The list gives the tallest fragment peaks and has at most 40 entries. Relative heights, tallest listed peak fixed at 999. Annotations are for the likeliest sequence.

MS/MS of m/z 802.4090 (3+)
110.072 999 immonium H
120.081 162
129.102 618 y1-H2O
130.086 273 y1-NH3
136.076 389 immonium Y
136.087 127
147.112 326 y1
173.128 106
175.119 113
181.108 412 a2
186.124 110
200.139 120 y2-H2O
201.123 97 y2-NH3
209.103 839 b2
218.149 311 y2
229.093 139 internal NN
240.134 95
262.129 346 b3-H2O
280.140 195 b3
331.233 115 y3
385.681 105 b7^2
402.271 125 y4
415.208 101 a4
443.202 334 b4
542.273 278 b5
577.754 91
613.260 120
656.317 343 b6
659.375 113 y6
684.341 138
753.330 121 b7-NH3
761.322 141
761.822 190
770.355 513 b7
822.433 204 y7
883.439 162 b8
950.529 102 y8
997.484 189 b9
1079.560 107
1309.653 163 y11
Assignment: HAAYVNNLNVTEEKYQEALAK, confident, 99%
Modifications: none
Precursor mass error: +1.2 ppm
Protein's organism: Homo sapiens
Measured neutral mass: 2404.205 Da
Residues the ladder does not order: H1-A2, T11-E13, Q16-E17

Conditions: The sample comes from Homo sapiens. Sample conditions: material: primary fibroblasts; treatment: interleukin 1-beta; extract: cytoplasmic fraction; method: Q Exactive, data-dependent, label-free. Fragmentation method: HCD.